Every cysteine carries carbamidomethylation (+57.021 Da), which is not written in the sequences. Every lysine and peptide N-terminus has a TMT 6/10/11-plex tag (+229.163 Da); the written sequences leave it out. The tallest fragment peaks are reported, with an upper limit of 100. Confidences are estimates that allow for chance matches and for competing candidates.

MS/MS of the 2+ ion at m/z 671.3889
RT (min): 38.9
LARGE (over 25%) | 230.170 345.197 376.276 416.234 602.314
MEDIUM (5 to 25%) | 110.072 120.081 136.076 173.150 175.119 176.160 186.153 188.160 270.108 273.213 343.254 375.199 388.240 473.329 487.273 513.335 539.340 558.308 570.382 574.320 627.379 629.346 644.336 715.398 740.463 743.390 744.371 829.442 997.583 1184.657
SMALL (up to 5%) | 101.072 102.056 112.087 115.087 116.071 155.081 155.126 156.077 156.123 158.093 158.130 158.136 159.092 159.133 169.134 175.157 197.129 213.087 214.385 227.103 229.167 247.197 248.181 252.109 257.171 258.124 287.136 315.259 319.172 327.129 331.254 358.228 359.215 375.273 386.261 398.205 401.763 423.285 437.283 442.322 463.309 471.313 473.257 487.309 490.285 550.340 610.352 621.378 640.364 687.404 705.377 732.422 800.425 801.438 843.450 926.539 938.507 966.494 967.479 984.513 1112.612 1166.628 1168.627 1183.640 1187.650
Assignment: DAWLNHK
Confidence in the match: 99%
Modifications: only the fixed ones
Elemental formula: C56[13C]8H98N14[15N]2O15
Share of listed intensity explained: 53%
Source protein: Histone-lysine N-methyltransferase Smyd1 (Smyd1, P97443)
Residues: 81-87
Neutral mass: 1340.763 Da
Residues whose order the peaks leave open: none
Explained peaks: 110.072 -> imm(H); 159.092 -> imm(W); 230.170 -> whole tag; 345.197 -> b1; 376.276 -> y1; 388.240 -> a2; 416.234 -> b2; 513.335 -> y2; 574.320 -> a3; 602.314 -> b3; 610.352 -> y3-17; 627.379 -> y3; 687.404 -> a4; 715.398 -> b4; 740.463 -> y4; 829.442 -> b5; 926.539 -> y5; 938.507 -> a6; 966.494 -> b6; 997.583 -> y6
Further peaks fit a co-eluting peptide: GAEAANVTGPDGVPVEGSR, charge 3, m/z 671.35; its peaks: 175.119 -> y1; 319.172 -> y3; 358.228 -> b2; 487.273 -> b3; 558.308 -> b4; 629.346 -> b5; 644.336 -> y6; 743.390 -> b6; 800.425 -> y8

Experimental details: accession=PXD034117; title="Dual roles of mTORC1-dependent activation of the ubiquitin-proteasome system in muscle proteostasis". The sample under study is from Mus musculus. Sample conditions: material: skeletal muscle. Enzyme: trypsin. Data were collected on Q Exactive HF.